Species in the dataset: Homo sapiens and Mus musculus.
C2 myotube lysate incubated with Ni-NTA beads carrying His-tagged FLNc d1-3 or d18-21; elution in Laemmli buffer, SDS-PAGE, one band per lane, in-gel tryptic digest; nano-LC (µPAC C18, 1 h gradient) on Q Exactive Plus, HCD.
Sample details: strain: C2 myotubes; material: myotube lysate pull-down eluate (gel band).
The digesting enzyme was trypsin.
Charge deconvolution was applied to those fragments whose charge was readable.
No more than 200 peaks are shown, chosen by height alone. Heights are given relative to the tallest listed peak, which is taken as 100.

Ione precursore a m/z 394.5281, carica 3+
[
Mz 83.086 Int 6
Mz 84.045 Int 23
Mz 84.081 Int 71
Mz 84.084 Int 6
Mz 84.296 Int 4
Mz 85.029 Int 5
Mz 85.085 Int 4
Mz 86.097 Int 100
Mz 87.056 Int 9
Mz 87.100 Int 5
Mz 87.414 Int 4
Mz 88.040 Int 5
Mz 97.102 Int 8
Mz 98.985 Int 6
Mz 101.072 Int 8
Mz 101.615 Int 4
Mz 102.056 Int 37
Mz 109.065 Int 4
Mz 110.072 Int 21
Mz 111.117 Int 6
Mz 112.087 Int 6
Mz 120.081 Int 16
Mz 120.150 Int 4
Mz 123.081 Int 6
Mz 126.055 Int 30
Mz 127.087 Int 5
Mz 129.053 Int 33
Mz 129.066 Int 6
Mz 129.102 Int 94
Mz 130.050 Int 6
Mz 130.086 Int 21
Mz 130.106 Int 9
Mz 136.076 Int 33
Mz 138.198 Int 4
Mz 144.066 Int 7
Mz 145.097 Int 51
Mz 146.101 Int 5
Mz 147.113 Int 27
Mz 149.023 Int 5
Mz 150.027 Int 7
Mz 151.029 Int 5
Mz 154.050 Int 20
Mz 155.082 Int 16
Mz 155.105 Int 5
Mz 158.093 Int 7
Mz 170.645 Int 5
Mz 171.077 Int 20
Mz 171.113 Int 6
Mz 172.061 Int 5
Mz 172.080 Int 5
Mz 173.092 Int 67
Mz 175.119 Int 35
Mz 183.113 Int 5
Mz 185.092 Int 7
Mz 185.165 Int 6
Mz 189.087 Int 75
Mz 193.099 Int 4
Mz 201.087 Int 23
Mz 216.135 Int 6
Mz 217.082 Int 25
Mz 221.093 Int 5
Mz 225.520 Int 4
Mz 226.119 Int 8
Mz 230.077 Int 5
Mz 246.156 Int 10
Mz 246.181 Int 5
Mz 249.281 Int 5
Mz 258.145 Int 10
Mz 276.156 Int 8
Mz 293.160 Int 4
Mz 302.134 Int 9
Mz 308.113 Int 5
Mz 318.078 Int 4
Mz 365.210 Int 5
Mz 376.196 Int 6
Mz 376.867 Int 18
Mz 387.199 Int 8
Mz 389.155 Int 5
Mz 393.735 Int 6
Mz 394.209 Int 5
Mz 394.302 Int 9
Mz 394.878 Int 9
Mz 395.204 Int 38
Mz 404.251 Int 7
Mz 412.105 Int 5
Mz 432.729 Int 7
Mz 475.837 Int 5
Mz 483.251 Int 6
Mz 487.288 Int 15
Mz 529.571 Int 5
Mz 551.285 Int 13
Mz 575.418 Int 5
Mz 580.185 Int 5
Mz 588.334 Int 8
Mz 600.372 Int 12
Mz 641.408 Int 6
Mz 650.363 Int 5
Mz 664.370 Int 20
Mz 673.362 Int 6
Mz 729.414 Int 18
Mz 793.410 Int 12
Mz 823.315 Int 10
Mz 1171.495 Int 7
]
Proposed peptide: SETAELM(+15.99)KEK
P(correct): 99%
Modified residues: oxidation on M7
Theoretical neutral mass: 1180.5646 Da
Share of listed intensity explained: 44%
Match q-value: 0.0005
From protein: Pleckstrin homology-like domain family B member 2 (Phldb2, Q8K1N2)
Organism: Mus musculus
Precursor neutral mass: 1180.562 Da
Order not shown by the fragments: S1-E2
Peaks accounted for: y1 = 147.11, y2 = 276.16, y3 = 404.25, y4 = 551.29, y5 = 664.37, y6 = 793.41, y7(2+) = 432.73, y8(2+) = 483.25, b2 = 217.08, y1-H2O = 129.10, y1-NH3 = 130.09, y2-H2O = 258.15, y4-CH4SO = 487.29, y5-CH4SO = 600.37, y6-CH4SO = 729.41, a2 = 189.09, ETA internal = 302.13, imm. E-H2O = 84.05, imm. K-NH3 = 84.08, imm. L/I = 86.10, imm. E = 102.06, imm. L/I isotope = 87.10, y1-H2O isotope = 130.11